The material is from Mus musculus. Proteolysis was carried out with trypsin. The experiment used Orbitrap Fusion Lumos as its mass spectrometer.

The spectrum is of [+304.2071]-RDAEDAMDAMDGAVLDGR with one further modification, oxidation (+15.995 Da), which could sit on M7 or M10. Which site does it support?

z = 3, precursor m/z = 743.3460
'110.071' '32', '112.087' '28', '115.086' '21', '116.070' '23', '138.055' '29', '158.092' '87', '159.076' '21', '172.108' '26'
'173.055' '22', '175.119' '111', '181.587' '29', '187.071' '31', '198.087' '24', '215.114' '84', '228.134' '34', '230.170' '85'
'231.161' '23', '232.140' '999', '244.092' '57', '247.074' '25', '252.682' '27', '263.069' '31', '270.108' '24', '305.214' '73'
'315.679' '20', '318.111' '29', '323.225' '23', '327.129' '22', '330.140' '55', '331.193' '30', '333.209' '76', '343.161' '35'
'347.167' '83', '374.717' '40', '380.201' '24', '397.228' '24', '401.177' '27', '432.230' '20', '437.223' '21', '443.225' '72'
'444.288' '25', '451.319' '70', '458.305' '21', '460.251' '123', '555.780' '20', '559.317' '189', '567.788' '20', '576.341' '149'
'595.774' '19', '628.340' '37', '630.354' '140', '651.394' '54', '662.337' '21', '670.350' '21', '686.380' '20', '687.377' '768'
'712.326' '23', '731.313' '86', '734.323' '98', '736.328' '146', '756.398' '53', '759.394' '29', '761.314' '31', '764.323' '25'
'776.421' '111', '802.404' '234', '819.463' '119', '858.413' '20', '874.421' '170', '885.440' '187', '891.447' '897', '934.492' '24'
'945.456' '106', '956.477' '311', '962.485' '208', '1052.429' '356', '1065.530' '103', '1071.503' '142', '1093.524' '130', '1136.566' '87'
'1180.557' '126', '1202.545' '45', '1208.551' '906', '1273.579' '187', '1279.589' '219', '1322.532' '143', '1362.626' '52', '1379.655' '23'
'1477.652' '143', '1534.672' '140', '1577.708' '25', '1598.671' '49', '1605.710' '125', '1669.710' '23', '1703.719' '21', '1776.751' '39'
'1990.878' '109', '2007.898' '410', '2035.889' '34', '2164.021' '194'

The ion evidence from b(7)+ at 1093.524, b(8)+ at 1208.551 and b(9)+ at 1279.589 matches a modified M10 and not a modification on M7. Site assignment: M10 ([+304.2071]-RDAEDAMDAM[+15.9949]DGAVLDGR).

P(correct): 99%
Assignments: 112.087 (imm(R-NH3)), 158.092 (y(1)-NH3+), 159.076 (internal DA-CO), 173.055 (internal DG), 175.119 (y(1)+), 187.071 (internal DA), 215.114 (y(2)-NH3+), 228.134 (internal GAV), 231.161 (b(1)++), 232.140 (y(2)+), 244.092 (internal DGA), 247.074 (internal MD), 263.069 (internal M[+15.9949]D), 305.214 (whole tag), 315.679 (y(6)++), 318.111 (internal DAM), 330.140 (y(3)-NH3+), 343.161 (internal DGAV), 347.167 (y(3)+), 380.201 (b(4)-NH3++), 437.223 (b(5)-H2O++), 443.225 (y(4)-NH3+), 460.251 (y(4)+), 559.317 (y(5)+), 576.341 (b(2)+), 595.774 (b(8)-H2O++), 630.354 (y(6)+), 670.350 (y(7)-NH3+), 687.377 (y(7)+), 759.394 (b(4)-NH3+), 776.421 (b(4)+), 802.404 (y(8)+), 874.421 (b(5)-NH3+), 885.440 (y(9)-CH4SO+), 891.447 (b(5)+), 934.492 (a(6)+), 945.456 (b(6)-NH3+), 956.477 (y(10)-CH4SO+), 962.485 (b(6)+), 1065.530 (a(7)+), 1071.503 (y(11)-CH4SO+), 1093.524 (b(7)+), 1180.557 (a(8)+), 1202.545 (y(12)-CH4SO+), 1208.551 (b(8)+), 1273.579 (y(13)-CH4SO+), 1279.589 (b(9)+), 1362.626 (b(10)-CH4SO+), 1477.652 (b(11)-CH4SO+), 1534.672 (b(12)-CH4SO+), 1598.671 (b(12)+), 1605.710 (b(13)-CH4SO+), 1669.710 (b(13)+), 1703.719 (y(17)-CH4SO+), 2035.889 (b(17)-H2O+)